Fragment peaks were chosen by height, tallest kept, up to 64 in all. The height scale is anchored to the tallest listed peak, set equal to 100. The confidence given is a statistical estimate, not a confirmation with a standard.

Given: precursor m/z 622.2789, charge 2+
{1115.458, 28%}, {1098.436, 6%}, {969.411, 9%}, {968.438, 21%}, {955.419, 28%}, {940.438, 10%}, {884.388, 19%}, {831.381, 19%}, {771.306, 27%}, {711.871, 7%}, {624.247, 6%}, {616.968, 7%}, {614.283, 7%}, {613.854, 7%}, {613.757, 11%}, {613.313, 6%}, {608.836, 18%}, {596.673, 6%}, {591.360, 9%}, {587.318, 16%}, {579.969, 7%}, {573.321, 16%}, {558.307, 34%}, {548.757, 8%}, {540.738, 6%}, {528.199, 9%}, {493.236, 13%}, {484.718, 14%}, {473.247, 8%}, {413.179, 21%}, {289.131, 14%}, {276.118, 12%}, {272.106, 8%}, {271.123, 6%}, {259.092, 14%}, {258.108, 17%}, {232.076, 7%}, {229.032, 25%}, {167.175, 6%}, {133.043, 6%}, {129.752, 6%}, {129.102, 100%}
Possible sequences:
- KC[Carbamidomethyl]ALGWDHQE - almost certain
Monoisotopic mass: 1242.5452 Da; Mass error: -1.5 ppm; Intensity explained: 50%; Bond coverage: 8 of 9; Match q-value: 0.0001; Protein's organism: Homo sapiens
Peak assignments:
{1115.458, 28%} y9, {1098.436, 6%} y9-NH3, {969.411, 9%} none, {968.438, 21%} b8, {955.419, 28%} y8, {940.438, 10%} a8, {884.388, 19%} y7, {831.381, 19%} b7, {771.306, 27%} y6, {711.871, 7%} none, {624.247, 6%} none, {616.968, 7%} none, {614.283, 7%} none, {613.854, 7%} none, {613.757, 11%} precursor-NH3++, {613.313, 6%} none, {608.836, 18%} none, {596.673, 6%} none, {591.360, 9%} none, {587.318, 16%} none, {579.969, 7%} none, {573.321, 16%} none, {558.307, 34%} none, {548.757, 8%} b9++, {540.738, 6%} none, {528.199, 9%} y4, {493.236, 13%} none, {484.718, 14%} b8++, {473.247, 8%} b4, {413.179, 21%} y3, {289.131, 14%} b2, {276.118, 12%} y2, {272.106, 8%} b2-NH3, {271.123, 6%} b2-H2O, {259.092, 14%} y2-NH3, {258.108, 17%} y2-H2O, {232.076, 7%} int. C[Carbamidomethyl]A, {229.032, 25%} none, {167.175, 6%} none, {133.043, 6%} C(cam) immonium, {129.752, 6%} none, {129.102, 100%} none

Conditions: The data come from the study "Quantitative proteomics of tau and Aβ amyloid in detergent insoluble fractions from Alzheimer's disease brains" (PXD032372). Material from Homo sapiens was analysed. Recorded for this sample: material: frontal cortex; clinical group: Alzheimer's disease. Digested with Lys-N. The mass spectrometer used was Orbitrap Eclipse, with HCD as the fragmentation method.